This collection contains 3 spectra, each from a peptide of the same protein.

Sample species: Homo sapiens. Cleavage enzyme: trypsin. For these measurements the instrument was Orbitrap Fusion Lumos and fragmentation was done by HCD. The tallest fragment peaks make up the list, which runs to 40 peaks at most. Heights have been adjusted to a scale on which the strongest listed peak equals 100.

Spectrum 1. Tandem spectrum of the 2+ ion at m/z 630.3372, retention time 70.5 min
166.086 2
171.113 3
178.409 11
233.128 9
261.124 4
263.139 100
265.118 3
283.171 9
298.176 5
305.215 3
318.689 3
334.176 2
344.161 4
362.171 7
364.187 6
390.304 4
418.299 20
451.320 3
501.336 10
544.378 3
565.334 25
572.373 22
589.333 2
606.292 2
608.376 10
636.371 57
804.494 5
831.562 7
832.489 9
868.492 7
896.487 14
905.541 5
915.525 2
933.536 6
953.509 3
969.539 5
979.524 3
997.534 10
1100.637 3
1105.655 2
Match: [TMTpro]-LM[Oxidation]APYTPF
Est. probability: 99%
Alternatives: none
Fragment assignments:
mz,ion
166.086,y1
233.128,internal PY-CO
261.124,internal PY
263.139,y2
265.118,internal YT
305.215,cleaved tag
344.161,internal PYT-H2O
362.171,internal PYT
364.187,y3
390.304,a1
418.299,b1
501.336,b2-CH4SO
565.334,b2
572.373,b3-CH4SO
606.292,y5-H2O
608.376,a3
636.371,b3
832.489,b5-CH4SO
868.492,a5
896.487,b5
933.536,b6-CH4SO
969.539,a6
979.524,b6-H2O
997.534,b6

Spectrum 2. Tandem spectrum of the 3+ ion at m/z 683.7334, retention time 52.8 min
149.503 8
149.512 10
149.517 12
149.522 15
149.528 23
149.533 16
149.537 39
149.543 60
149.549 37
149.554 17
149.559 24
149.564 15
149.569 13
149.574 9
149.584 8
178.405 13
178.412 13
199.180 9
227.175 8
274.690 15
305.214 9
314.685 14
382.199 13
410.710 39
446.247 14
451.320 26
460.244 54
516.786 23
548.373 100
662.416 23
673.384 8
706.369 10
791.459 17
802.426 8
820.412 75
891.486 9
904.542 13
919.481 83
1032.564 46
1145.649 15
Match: [TMTpro]-GSEQGGVLLLENPK[TMTpro]
Est. probability: 99%
Alternatives: none
Fragment assignments:
mz,ion
199.180,internal LL-CO
227.175,internal LL
274.690,y2^2
305.214,cleaved tag
451.320,y1
548.373,y2
662.416,y3
706.369,b4
791.459,y4
820.412,b6
891.486,a7
904.542,y5
919.481,b7
1032.564,b8
1145.649,b9

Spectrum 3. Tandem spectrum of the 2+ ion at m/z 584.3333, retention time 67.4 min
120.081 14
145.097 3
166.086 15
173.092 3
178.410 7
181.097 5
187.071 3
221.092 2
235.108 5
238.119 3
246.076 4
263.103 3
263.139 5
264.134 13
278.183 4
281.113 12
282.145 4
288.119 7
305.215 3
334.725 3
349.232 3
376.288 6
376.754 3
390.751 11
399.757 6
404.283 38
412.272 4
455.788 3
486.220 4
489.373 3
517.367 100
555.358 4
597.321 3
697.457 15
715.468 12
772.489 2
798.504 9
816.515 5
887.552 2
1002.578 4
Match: [TMTpro]-VLPTTADF
Est. probability: 99%
Alternatives: none
Fragment assignments:
mz,ion
120.081,immonium F
145.097,internal TA-CO
166.086,y1
173.092,internal TA
187.071,internal AD
263.103,y2-H2O
281.113,y2
288.119,internal TAD
305.215,cleaved tag
376.288,a1
404.283,b1
486.220,internal PTTAD
489.373,a2
517.367,b2
697.457,b4-H2O
715.468,b4
798.504,b5-H2O
816.515,b5
887.552,b6
1002.578,b7

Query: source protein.
Isoleucine--tRNA ligase, cytoplasmic (IARS1, P41252).

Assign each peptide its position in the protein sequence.
LMAPYTPF (768-775), GSEQGGVLLLENPK (1091-1104), VLPTTADF (1255-1262).

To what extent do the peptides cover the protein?
Covered: 30 of 1262 residues = 2%.